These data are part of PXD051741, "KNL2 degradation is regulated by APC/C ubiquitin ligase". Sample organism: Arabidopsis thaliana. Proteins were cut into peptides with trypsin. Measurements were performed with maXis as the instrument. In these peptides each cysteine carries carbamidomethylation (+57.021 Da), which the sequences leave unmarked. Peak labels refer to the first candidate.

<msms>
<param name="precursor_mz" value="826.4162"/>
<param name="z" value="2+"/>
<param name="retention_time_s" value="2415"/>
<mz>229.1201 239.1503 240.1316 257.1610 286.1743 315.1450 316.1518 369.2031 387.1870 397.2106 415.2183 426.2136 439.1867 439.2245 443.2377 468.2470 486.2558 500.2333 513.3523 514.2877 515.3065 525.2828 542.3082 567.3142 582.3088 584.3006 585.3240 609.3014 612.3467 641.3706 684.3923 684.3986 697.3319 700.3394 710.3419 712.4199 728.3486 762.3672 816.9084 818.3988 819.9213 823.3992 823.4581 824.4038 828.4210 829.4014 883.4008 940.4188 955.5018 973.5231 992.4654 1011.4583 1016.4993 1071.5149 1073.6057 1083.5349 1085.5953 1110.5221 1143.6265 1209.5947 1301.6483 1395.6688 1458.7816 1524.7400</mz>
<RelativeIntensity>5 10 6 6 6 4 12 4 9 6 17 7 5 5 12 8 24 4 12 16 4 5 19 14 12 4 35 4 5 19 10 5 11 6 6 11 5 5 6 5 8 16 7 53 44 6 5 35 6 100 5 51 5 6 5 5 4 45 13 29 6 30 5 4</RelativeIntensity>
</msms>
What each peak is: y4 582.31 | y5 +D 697.33 | y7 +AD 883.40 | y8 +G 940.42 | y9 +A 1011.46 | y10 +V 1110.52 | y11 +V 1209.59 | y12 +W 1395.67 | y13++ +Q 762.37 | b2 +KQ 257.16 | b3 +W 443.24 | b4 +V 542.31 | b5 +V 641.37 | b6 +A 712.42 | b9 +GAD 955.50 | b2-H2O 239.15 | b2-NH3 240.13 | b3-NH3 426.21 | b4-NH3 525.28
Sequences that fit:
* KQWVVAGADDMYIR (prob. 0.65)
* KQWVVAGADDM(ox)FIR (prob. 0.35)
Observed mass: 1650.818 Da